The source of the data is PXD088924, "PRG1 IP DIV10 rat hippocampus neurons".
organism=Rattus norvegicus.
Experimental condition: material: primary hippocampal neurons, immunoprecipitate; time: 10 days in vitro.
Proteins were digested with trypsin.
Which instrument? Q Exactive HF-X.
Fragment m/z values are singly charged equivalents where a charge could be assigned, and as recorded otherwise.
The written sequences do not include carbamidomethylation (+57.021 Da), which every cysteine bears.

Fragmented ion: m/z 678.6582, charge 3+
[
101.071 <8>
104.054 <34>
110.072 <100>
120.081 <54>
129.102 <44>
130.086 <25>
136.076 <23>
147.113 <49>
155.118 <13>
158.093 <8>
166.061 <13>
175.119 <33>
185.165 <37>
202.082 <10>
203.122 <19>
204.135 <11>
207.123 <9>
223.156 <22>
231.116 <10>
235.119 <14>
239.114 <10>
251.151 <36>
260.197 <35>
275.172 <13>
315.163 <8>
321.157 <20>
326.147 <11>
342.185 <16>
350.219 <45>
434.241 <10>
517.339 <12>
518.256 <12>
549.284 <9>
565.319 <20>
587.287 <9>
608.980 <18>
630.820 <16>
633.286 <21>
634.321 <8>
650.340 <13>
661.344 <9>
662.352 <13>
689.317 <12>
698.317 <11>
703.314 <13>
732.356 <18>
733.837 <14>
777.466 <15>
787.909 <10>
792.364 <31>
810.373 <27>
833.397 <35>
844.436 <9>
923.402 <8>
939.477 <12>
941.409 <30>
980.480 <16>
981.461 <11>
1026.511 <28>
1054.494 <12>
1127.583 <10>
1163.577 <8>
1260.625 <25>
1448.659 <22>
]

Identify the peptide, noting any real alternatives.
* THSPQTSAMLFTVDNEAGK (confidence 99%)

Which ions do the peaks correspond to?
H immonium = 110.072 | F immonium = 120.081 | y1 = 147.113 | y1-H2O = 129.102 | y8 = 833.397 | M immonium = 104.054 | b8-H2O = 792.364 | b9 = 941.409 | a10 = 1026.511 | b8 = 810.373 | y1-NH3 = 130.086 | y6 = 633.286 | y7 = 732.356 | y9 = 980.480 | y14-NH3(2+) = 733.837 | y3 = 275.172 | b10 = 1054.494 | y5 = 518.256 | b3 = 326.147 | y2 = 204.135 | b2 = 239.114 | b9-H2O = 923.402 | Q immonium = 101.071